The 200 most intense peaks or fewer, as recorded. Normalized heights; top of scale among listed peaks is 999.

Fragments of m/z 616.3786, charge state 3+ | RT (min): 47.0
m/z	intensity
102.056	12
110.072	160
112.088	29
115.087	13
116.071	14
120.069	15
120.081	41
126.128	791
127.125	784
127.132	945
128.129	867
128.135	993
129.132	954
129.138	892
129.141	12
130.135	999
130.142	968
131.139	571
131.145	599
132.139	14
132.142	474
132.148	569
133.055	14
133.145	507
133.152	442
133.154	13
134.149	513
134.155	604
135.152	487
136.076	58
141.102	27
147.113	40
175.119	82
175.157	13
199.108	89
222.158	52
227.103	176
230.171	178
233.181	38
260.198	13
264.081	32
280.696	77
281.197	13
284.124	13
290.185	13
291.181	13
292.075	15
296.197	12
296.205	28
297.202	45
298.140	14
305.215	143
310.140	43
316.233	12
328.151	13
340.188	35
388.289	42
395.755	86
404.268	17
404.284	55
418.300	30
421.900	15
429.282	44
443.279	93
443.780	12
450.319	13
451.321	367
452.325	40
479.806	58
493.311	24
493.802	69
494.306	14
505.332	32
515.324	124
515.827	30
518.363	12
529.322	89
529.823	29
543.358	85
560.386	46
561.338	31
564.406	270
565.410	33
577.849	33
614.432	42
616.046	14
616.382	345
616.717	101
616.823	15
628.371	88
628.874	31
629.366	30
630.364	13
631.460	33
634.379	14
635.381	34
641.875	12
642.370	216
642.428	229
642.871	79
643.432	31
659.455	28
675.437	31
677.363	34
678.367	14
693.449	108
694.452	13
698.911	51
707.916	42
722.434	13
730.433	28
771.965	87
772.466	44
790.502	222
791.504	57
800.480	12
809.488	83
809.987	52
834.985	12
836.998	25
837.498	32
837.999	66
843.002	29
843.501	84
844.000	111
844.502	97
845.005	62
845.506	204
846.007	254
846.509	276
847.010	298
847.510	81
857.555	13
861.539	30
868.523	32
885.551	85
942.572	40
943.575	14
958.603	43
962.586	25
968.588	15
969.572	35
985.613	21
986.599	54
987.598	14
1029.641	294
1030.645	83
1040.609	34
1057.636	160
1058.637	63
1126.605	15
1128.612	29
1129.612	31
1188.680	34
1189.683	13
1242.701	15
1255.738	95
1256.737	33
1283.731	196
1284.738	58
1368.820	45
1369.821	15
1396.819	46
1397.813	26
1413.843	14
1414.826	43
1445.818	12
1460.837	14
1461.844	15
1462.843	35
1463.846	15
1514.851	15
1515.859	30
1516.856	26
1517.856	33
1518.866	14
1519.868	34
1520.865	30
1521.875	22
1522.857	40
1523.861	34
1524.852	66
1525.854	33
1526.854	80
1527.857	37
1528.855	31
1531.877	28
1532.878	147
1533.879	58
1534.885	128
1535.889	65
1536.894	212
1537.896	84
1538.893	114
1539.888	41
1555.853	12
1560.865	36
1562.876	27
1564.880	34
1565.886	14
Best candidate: [TMTpro]-VRVPETAPELK[TMTpro] [0.90]
Modifications: a TMTpro tag on the N-terminus and a TMTpro tag on K11
Molecular formula: C71[13C]14H145N17[15N]4O23
Calculated monoisotopic mass: 1846.1173 Da
Precursor mass error: -1.8 ppm
Explained intensity: 75%
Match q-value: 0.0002
Protein's organism: Mus musculus
Observed mass: 1846.114 Da
Ion assignments:
102.056	imm(E)
112.088	imm(R-NH3)
126.128	tag reporter
127.125	tag reporter
127.132	tag reporter
128.129	tag reporter
128.135	tag reporter
129.132	tag reporter
129.138	tag reporter
129.141	tag reporter
130.135	tag reporter
130.142	tag reporter
131.139	tag reporter
131.145	tag reporter
132.139	tag reporter
132.142	tag reporter
132.148	tag reporter
133.145	tag reporter
133.152	tag reporter
133.154	tag reporter
134.149	tag reporter
134.155	tag reporter
135.152	tag reporter
280.696	b2++
281.197	b2++ isotope
298.140	int(APE)
305.215	tag ion
310.140	int(PET-H2O)
328.151	int(PET)
340.188	int(PEL)
395.755	y4++
404.284	b1
443.279	b5++
443.780	b5++ isotope
451.321	y1
452.325	y1 isotope
493.802	b6++
494.306	b6++ isotope
529.322	b7++
529.823	b7++ isotope
543.358	b2-NH3
560.386	b2
564.406	y2
565.410	y2 isotope
577.849	b8++
616.382	parent+++
616.717	parent+++ isotope
631.460	a3
642.370	b9++
642.428	b3-NH3
642.871	b9++ isotope
643.432	b3-NH3 isotope
659.455	b3
675.437	y3-H2O
693.449	y3
694.452	y3 isotope
698.911	b10++
722.434	y10++
790.502	y4
791.504	y4 isotope
857.555	a5
861.539	y5
868.523	b5-NH3
885.551	b5
958.603	a6
962.586	y6
968.588	b6-H2O
969.572	b6-NH3
986.599	b6
987.598	b6 isotope
1029.641	a7
1030.645	a7 isotope
1040.609	b7-NH3
1057.636	b7
1058.637	b7 isotope
1188.680	y8
1189.683	y8 isotope
1255.738	a9
1256.737	a9 isotope
1283.731	b9
1284.738	b9 isotope
1368.820	a10
1369.821	a10 isotope
1396.819	b10
1397.813	b10 isotope

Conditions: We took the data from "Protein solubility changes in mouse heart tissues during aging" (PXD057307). The sample was prepared from Mus musculus. Sample details: material: heart tissue; fraction: 40. For digestion, trypsin was used. The instrument in this experiment was Q Exactive HF; ions were fragmented by HCD.